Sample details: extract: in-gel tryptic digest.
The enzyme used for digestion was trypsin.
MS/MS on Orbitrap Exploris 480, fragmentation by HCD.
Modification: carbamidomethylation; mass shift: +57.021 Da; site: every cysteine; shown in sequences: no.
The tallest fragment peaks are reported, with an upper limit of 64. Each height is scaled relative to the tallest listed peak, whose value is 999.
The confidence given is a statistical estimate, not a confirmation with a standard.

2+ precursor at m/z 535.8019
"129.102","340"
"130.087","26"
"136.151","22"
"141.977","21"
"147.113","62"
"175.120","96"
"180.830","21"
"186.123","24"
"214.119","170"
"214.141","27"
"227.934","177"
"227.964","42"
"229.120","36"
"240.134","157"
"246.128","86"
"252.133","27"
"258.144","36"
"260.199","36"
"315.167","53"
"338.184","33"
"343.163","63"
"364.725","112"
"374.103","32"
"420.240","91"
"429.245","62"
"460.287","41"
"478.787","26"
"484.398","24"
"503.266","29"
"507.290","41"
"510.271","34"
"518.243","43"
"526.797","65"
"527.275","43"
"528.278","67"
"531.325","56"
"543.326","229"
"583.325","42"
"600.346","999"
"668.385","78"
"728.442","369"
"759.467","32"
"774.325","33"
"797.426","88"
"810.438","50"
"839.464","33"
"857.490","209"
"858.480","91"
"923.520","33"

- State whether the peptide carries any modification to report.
  Nope.

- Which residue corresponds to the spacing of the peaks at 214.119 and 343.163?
  The observed gap, 129.044, agrees with the residue mass of glutamate (E), 129.043.

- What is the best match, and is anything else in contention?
  GGVEKGPSALR
Assignment confidence: 99%

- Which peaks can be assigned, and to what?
  175.120 is y1; 186.123 is a3; 214.119 is b3; 229.120 is internal VE; 240.134 is internal EK-H2O; 258.144 is internal EK; 315.167 is a4; 343.163 is b4; 364.725 is y7++; 420.240 is y8-H2O++; 429.245 is y8++; 478.787 is y9++; 507.290 is y10++; 510.271 is b6-H2O; 526.797 is parent-H2O++; 528.278 is b6; 543.326 is y5; 583.325 is y6-NH3; 600.346 is y6; 728.442 is y7; 839.464 is y8-H2O; 857.490 is y8

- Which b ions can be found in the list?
  b3, b4 and b6.

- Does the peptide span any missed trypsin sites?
  1 (after K5).